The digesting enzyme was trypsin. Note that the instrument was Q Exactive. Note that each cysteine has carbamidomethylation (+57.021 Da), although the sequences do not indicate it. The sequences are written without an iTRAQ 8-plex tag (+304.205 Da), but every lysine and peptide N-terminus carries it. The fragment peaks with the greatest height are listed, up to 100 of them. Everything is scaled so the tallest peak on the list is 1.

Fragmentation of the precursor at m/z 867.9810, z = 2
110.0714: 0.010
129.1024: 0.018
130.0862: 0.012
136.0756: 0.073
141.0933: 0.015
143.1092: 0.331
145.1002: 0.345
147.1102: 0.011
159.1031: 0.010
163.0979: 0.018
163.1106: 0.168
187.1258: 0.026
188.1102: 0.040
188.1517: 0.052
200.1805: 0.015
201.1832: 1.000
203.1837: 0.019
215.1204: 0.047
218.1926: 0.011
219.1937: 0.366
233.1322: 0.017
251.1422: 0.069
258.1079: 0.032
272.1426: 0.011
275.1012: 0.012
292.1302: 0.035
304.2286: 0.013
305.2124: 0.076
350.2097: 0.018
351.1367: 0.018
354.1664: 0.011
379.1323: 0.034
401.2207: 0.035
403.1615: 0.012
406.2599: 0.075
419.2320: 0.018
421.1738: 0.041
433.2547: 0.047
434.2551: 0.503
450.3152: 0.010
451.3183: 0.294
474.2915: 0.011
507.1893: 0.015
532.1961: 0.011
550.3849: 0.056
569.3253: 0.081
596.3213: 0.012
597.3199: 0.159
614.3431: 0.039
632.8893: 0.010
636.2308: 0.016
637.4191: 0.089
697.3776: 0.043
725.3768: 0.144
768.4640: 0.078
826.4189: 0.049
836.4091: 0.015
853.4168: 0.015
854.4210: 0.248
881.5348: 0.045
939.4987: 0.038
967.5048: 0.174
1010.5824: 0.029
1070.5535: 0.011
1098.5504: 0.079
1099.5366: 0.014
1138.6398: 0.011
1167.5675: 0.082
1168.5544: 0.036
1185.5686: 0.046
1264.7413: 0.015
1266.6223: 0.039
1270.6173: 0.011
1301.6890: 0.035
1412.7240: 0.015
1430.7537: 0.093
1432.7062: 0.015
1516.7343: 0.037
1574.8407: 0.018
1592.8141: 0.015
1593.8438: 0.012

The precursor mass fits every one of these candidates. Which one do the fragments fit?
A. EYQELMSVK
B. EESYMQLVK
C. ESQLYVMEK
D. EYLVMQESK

EYQELMSVK, option A. b and y ions matched in the spectrum: 15 for A, 5 for B, 3 for C and 5 for D.

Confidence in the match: confident
Assignments: 434.2551: b1, 451.3183: y1, 854.4210: b4, 967.5048: b5, 597.3199: b2, 725.3768: b3, 637.4191: y3, 1167.5675: b7-H2O, 569.3253: a2, 1098.5504: b6, 768.4640: y4, 305.2124: tag ion, 406.2599: a1, 136.0756: imm(Y), 550.3849: y2, 826.4189: a4, 1185.5686: b7, 881.5348: y5, 697.3776: a3, 421.1738: int(YQE), 1266.6223: b8-H2O, 1168.5544: b7-NH3, 292.1302: int(YQ), 1301.6890: y8, 258.1079: int(QE), 1010.5824: y6, 836.4091: b4-H2O, 403.1615: int(YQE-H2O), 1138.6398: y7, 1070.5535: a6